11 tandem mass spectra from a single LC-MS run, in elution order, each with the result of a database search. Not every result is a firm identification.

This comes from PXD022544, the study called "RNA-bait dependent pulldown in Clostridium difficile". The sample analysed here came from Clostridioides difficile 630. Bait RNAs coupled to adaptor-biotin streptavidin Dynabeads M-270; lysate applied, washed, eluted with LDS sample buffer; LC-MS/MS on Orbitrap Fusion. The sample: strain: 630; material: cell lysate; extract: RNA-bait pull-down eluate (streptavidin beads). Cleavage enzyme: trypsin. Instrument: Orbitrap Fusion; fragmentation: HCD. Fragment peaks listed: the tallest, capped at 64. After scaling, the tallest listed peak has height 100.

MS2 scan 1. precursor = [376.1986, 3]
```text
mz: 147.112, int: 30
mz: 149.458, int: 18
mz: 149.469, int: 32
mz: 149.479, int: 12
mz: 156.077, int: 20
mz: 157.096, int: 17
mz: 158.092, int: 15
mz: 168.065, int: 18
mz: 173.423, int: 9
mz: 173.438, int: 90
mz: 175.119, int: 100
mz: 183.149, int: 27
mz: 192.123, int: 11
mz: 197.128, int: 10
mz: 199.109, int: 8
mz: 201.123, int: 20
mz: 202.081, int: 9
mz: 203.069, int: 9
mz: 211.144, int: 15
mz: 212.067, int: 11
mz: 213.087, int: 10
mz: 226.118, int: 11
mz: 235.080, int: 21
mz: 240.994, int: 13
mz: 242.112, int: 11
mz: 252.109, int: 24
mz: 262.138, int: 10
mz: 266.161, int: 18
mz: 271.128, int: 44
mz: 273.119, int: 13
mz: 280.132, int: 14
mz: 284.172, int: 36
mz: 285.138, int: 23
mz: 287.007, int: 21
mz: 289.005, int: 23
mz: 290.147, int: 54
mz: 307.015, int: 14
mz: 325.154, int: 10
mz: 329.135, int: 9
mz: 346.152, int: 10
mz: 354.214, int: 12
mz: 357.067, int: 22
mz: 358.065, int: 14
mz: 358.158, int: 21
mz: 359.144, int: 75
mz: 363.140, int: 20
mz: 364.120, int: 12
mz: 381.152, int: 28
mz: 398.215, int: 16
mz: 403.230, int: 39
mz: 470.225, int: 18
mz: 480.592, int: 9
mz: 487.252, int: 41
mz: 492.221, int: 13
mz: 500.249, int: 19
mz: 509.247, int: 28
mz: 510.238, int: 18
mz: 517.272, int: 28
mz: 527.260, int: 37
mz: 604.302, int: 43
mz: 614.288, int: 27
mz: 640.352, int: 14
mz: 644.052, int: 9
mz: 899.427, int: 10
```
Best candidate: KVGSDIENHK
How sure: high, 90%
Not ruled out: -
Modified residues: none
Precursor mass error: -3.4 ppm
Source protein: Farnesyl diphosphate synthase (ispA, Q18B64)
Protein's organism: Clostridioides difficile
Order not shown by the fragments: K1-V2, G3-D5
Peak labels: y1+ 147.112 | b2-NH3+ 211.144 | y2-H2O+ 266.161 | y2+ 284.172 | b4-H2O+ 354.214 | y3+ 398.215 | b5-NH3+ 470.225 | b5+ 487.252 | y4-H2O+ 509.247 | y4-NH3+ 510.238 | y4+ 527.260 | y5+ 640.352 | y8+ 899.427

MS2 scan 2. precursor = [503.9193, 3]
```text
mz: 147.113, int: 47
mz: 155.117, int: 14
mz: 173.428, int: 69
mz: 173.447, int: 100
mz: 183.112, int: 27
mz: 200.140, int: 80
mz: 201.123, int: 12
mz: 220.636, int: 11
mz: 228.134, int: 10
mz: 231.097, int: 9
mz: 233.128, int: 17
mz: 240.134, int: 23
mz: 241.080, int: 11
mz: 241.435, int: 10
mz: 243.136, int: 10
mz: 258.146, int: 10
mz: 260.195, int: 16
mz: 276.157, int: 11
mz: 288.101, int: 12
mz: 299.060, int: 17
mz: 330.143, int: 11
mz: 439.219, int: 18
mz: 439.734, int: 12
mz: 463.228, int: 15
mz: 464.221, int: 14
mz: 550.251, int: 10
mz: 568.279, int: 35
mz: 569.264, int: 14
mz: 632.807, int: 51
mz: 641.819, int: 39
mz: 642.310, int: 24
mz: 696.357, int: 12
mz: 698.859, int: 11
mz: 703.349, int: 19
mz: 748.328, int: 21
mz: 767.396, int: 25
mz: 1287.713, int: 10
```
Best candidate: NLEEEKAKEYEK
How sure: high, 95%
Not ruled out: -
Modified residues: none
Precursor mass error: +0.1 ppm
Source protein: Transcriptional regulator, repressor-like (CD630_16860, Q186P3)
Protein's organism: Clostridioides difficile
Order not shown by the fragments: N1-L2, E3-K6, K8-E9
Peak labels: y1+ 147.113 | a2+ 200.140 | b2+ 228.134 | int. LE 243.136 | y2-H2O+ 258.146 | y2+ 276.157 | y3+ 439.219 | y7-NH3++ 439.734 | y4-H2O+ 550.251 | y9-H2O++ 568.279 | y10-H2O++ 632.807 | y10++ 641.819 | y5+ 696.357 | y6+ 767.396

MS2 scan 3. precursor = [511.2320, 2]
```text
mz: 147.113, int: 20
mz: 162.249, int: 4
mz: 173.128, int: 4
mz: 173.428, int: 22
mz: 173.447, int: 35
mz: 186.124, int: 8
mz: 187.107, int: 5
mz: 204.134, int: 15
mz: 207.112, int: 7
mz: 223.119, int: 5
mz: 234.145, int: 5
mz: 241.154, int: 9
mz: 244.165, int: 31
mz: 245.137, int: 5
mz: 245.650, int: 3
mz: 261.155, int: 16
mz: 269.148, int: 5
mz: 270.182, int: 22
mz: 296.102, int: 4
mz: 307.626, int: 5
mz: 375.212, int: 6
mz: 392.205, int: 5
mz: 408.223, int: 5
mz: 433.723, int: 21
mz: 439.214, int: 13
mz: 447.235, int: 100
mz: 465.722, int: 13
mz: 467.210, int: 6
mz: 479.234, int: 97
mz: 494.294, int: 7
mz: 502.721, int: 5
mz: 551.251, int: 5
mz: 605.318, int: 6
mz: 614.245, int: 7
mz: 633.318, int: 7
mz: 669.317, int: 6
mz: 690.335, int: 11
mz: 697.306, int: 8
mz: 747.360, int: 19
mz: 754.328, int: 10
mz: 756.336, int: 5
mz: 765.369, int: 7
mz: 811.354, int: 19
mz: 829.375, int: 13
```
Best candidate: M(ox)RYM(ox)FGGK
How sure: moderate, 70%
Not ruled out: -
Peak labels: y1+ 147.113 | y2-H2O+ 186.124 | y2-NH3+ 187.107 | y2+ 204.134 | y3+ 261.155 | b4++ 307.626 | y4+ 408.223 | a3+ 439.214 | b3+ 467.210 | precursor-CH4SO++ 479.234 | precursor-NH3++ 502.721 | b4+ 614.245 | b7-CH4SO+ 811.354

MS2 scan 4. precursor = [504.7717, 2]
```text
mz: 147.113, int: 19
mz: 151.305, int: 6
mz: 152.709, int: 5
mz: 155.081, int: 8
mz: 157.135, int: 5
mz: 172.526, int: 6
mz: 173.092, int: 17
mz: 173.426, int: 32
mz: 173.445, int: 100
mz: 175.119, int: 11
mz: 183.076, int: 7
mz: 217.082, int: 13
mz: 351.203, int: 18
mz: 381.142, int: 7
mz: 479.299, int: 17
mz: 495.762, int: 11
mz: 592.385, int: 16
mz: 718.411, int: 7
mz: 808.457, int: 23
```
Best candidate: EASEIKGFK
How sure: very high, 98%
Not ruled out: -
Modified residues: none
Precursor mass error: +0.1 ppm
Source protein: Phosphate butyryltransferase (Phosphotransbutyrylase) (ptb1, Q189Q9)
Protein's organism: Clostridioides difficile
Order not shown by the fragments: E1-A2, S3-E4, G7-F8
Peak labels: y1+ 147.113 | a2+ 173.092 | b2-H2O+ 183.076 | y3+ 351.203 | y4+ 479.299 | precursor-H2O++ 495.762 | y5+ 592.385 | y7+ 808.457

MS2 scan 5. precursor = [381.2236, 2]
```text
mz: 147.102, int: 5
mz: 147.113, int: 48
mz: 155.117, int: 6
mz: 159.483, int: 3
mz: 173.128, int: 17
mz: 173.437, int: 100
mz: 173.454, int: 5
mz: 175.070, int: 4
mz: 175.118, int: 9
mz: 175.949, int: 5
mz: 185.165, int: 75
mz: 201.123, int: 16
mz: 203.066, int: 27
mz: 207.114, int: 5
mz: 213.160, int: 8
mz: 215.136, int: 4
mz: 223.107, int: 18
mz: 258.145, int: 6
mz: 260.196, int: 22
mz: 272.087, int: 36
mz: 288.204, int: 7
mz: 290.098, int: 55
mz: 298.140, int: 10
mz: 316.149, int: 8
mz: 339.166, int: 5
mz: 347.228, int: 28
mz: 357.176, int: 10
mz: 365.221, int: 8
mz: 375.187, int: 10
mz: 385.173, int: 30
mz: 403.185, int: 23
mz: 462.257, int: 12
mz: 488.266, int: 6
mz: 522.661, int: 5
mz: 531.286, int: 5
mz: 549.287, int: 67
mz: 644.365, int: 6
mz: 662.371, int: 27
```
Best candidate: VLSDSIK
How sure: very high, 98%
Not ruled out: -
Modified residues: none
Precursor mass error: -0.6 ppm
Source protein: Stage 0 sporulation protein J, site-specific DNA-binding protein (spo0J, Q181S3)
Protein's organism: Clostridioides difficile
Order not shown by the fragments: none
Peak labels: y1+ 147.113 | int. LS-CO 173.128 | int. SD-CO 175.070 | a2+ 185.165 | int. LS 201.123 | int. SD 203.066 | b2+ 213.160 | y2+ 260.196 | int. SDS-H2O 272.087 | int. SDS 290.098 | int. LSD-H2O 298.140 | int. LSD 316.149 | y3+ 347.228 | int. LSDS 403.185 | y4+ 462.257 | y5+ 549.287 | y6-H2O+ 644.365 | y6+ 662.371

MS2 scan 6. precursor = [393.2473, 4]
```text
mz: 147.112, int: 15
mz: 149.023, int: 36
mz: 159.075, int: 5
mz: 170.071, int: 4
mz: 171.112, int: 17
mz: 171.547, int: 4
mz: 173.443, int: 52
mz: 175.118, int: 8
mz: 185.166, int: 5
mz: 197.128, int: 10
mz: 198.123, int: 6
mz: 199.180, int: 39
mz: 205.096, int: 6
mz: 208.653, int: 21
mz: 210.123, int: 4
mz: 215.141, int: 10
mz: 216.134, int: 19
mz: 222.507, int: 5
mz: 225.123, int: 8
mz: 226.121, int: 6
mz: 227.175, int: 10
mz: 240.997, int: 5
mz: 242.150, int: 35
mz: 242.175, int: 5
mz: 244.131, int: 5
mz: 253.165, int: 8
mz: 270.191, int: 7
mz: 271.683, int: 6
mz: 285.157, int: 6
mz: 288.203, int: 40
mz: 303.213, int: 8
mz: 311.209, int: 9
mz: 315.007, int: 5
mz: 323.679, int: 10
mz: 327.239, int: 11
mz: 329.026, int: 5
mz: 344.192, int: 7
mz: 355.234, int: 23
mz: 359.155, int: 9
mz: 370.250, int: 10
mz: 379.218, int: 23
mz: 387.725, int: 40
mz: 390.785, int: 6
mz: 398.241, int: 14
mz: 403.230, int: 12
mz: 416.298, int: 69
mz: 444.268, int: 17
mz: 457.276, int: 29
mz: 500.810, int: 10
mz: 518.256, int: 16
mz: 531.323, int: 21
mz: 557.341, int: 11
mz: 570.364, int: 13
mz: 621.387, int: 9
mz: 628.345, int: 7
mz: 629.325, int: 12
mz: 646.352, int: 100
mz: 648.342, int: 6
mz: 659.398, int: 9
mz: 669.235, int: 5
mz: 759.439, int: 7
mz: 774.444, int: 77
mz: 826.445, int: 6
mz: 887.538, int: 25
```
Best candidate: unknown

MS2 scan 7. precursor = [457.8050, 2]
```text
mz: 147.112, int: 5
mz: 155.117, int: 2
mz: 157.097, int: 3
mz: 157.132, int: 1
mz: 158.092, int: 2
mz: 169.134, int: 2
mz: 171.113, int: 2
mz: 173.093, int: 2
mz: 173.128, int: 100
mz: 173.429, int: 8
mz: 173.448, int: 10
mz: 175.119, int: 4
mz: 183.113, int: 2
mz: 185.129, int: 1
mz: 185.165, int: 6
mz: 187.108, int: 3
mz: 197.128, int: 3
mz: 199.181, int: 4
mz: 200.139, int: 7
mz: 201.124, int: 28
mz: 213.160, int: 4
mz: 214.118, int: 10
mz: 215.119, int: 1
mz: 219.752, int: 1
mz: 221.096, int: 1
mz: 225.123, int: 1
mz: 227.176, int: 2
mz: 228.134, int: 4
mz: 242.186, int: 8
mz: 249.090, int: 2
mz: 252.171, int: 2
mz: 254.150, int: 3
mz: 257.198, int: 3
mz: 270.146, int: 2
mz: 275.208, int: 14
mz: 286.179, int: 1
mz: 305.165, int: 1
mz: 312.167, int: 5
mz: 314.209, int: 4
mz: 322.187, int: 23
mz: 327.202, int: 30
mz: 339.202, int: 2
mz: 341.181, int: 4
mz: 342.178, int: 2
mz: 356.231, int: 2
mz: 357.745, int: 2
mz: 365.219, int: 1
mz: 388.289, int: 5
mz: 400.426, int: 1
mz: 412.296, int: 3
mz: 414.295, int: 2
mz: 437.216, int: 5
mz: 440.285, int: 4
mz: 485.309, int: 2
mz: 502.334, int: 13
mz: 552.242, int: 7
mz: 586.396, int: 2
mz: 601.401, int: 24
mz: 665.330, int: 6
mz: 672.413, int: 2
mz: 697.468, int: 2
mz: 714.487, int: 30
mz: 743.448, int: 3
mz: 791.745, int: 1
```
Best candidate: SLLVNLKK
How sure: very high, 98%
Not ruled out: -
Modified residues: none
Precursor mass error: -0.7 ppm
Source protein: Large ribosomal subunit protein uL2 (rplB, Q18CG3)
Protein's organism: Clostridioides difficile
Order not shown by the fragments: none
Peak labels: y1+ 147.112 | a2+ 173.128 | b2-H2O+ 183.113 | int. LV-CO 185.165 | int. LL-CO 199.181 | int. NL-CO 200.139 | b2+ 201.124 | int. LV 213.160 | int. VN 214.118 | int. LL 227.176 | int. NL 228.134 | int. LK 242.186 | y2-H2O+ 257.198 | y2+ 275.208 | b3+ 314.209 | int. LVN 327.202 | int. NLK 356.231 | y6++ 357.745 | y3+ 388.289 | y7++ 414.295 | int. LLVN 440.285 | y4-NH3+ 485.309 | y4+ 502.334 | y5+ 601.401 | y6-NH3+ 697.468 | y6+ 714.487

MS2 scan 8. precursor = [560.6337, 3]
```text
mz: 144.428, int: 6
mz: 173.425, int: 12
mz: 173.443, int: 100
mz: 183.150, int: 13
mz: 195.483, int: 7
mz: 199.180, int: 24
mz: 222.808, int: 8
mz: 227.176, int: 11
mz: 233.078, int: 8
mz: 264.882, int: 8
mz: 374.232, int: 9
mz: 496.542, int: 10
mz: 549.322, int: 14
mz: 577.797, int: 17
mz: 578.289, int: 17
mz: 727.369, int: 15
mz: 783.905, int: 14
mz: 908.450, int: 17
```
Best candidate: LLIADYRDGNFINR
How sure: high, 90%
Not ruled out: -
Modified residues: none
Precursor mass error: +0.1 ppm
Source protein: Exopolyphosphatase (CD630_34910, Q180Z0)
Protein's organism: Clostridioides difficile
Order not shown by the fragments: I3-D5, Y6-N10, F11-R14
Peak labels: a2+ 199.180 | b2+ 227.176 | y4+ 549.322 | y9++ 577.797 | y12++ 727.369 | y13++ 783.905

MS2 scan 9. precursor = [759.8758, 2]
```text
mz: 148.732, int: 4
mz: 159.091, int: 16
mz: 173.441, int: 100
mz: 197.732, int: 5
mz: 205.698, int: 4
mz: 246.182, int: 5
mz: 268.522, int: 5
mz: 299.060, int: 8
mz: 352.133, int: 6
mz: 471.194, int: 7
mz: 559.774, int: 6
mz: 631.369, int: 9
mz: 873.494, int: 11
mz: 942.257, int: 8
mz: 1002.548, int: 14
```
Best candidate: EGSGWEIESNALVK
How sure: high, 90%
Not ruled out: -
Modified residues: none
Precursor mass error: +0.6 ppm
Source protein: ABC-type transport system, iron-family extracellular solute-binding protein (CD630_35250, Q181C3)
Protein's organism: Clostridioides difficile
Order not shown by the fragments: E1-W5, I7-E8, S9-L12, V13-K14
Peak labels: immonium W 159.091 | y2+ 246.182 | y6+ 631.369 | y8+ 873.494 | y9+ 1002.548

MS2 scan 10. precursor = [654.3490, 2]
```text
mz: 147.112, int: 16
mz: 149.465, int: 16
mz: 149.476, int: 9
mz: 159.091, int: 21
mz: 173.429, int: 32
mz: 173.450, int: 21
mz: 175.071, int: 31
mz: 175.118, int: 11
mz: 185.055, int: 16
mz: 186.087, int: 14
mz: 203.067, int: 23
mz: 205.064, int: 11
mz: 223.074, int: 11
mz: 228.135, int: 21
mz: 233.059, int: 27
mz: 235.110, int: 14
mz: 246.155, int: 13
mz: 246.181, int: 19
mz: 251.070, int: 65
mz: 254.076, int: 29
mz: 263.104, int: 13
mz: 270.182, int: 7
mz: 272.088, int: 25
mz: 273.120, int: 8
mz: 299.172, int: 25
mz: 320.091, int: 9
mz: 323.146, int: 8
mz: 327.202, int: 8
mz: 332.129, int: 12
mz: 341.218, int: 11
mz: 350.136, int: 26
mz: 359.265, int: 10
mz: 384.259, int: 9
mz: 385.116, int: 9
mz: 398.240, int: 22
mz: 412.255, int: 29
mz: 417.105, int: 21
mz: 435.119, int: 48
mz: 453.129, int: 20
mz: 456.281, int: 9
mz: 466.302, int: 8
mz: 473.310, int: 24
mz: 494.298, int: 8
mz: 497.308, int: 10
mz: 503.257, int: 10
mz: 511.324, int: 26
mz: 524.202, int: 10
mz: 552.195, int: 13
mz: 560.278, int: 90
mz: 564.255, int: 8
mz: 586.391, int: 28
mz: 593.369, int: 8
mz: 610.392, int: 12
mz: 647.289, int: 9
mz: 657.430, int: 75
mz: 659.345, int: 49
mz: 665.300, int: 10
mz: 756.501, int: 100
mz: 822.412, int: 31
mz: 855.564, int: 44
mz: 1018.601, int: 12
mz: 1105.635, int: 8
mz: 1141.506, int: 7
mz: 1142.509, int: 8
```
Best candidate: DSSM(ox)VVSLNLVK
How sure: high, 95%
Not ruled out: -
Modified residues: oxidation on M4
Precursor mass error: +2.4 ppm
Source protein: Phosphate acyltransferase (plsX, A0AAX3GWI4)
Protein's organism: Clostridioides difficile
Order not shown by the fragments: D1-S2, M4-S7
Peak labels: y1+ 147.112 | a2+ 175.071 | b2-H2O+ 185.055 | b2+ 203.067 | y2+ 246.181 | b3-H2O+ 272.088 | y3+ 359.265 | y4-NH3+ 456.281 | y4+ 473.310 | y5+ 586.391 | y9+ 1018.601 | y10+ 1105.635

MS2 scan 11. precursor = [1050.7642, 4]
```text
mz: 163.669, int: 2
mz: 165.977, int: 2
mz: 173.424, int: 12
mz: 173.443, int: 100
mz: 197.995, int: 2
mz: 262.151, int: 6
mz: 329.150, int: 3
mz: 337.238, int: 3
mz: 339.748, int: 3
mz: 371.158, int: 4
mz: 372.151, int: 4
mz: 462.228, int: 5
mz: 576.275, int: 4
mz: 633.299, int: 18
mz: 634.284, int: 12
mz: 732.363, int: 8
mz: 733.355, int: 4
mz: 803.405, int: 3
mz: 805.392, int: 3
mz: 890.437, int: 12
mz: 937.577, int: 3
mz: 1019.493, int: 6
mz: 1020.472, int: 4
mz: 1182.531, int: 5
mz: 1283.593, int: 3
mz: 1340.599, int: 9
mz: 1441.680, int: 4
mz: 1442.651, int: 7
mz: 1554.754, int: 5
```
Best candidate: unidentified